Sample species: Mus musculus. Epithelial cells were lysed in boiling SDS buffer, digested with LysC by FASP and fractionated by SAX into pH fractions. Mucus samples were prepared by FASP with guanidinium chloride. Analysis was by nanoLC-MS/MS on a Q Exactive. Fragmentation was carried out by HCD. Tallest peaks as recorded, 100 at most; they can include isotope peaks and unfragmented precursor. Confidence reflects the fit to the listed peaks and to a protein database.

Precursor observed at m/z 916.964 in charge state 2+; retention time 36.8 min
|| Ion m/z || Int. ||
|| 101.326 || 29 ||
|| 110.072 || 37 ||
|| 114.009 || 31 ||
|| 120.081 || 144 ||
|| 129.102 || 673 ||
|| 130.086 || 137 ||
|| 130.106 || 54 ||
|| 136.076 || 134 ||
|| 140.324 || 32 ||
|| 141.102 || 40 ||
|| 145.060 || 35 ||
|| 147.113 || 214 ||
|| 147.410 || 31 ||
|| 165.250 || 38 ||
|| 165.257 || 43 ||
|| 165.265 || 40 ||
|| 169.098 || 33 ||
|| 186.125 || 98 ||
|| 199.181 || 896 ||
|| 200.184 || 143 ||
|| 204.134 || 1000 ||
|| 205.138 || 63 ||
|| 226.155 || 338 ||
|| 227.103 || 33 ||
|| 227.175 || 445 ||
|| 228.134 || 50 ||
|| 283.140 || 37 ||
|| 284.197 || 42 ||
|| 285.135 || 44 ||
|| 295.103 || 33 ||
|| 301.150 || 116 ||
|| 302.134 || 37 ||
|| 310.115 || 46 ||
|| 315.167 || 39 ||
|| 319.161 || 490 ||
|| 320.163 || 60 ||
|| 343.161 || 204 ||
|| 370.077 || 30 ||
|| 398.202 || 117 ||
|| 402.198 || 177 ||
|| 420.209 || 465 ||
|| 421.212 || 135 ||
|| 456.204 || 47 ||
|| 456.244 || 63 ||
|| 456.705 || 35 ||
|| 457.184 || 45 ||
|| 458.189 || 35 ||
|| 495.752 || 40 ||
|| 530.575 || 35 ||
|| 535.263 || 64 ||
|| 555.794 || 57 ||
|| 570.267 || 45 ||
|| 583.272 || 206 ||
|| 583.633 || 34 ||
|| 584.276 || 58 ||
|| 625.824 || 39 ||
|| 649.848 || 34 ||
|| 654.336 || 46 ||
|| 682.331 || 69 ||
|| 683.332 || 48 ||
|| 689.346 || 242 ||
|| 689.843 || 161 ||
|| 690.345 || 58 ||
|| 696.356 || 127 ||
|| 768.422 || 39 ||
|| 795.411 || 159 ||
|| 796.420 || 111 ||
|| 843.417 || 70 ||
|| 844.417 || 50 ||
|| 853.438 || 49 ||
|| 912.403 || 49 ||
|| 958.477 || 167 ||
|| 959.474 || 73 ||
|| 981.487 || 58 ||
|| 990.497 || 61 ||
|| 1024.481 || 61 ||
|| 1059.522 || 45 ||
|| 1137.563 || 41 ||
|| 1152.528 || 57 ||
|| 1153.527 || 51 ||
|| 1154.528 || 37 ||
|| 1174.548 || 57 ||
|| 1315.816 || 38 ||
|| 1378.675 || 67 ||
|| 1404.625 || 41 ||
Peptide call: ILGGDPKGDHFLYTN[Deamidated]GK
P(correct): 99%
PTMs: deamidation on N15; Elemental formula: C83H125N21O26; Calculated mass: 1831.9105 Da; Explained intensity: 81%; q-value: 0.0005; Order not shown by the fragments: G4-D5, P6-K7, G8-D9
Fragment annotation: 147.113 -> y1, 204.134 -> y2, 319.161 -> y3, 420.209 -> y4, 583.272 -> y5, 696.356 -> y6, 843.417 -> y7, 1152.528 -> y10, 689.346 -> y12 2+, 227.175 -> b2, 284.197 -> b3, 456.244 -> b5, 853.438 -> b9, 990.497 -> b10, 495.752 -> b10 2+, 1137.563 -> b11, 625.824 -> b12 2+, 129.102 -> y1-H2O, 130.086 -> y1-NH3, 186.125 -> y2-H2O, 301.150 -> y3-H2O, 302.134 -> y3-NH3, 402.198 -> y4-H2O, 199.181 -> a2, 226.155 -> PK internal, 228.134 -> LGG internal, 285.135 -> HF internal, 310.115 -> GDH internal, 343.161 -> LGGD internal, 398.202 -> GDPK internal, 457.184 -> GDHF internal, 535.263 -> PKGDH internal, 682.331 -> PKGDHF internal, 110.072 -> imm H, 120.081 -> imm F, 136.076 -> imm Y, 130.106 -> y1-H2O isotope, 200.184 -> a2 isotope, 205.138 -> y2 isotope, 320.163 -> y3 isotope, 421.212 -> y4 isotope, 584.276 -> y5 isotope, 683.332 -> PKGDHF internal isotope, 689.843 -> y12 2+ isotope, 690.345 -> y12 2+ 2nd isotope, 844.417 -> y7 isotope, 1153.527 -> y10 isotope, 1154.528 -> y10 2nd isotope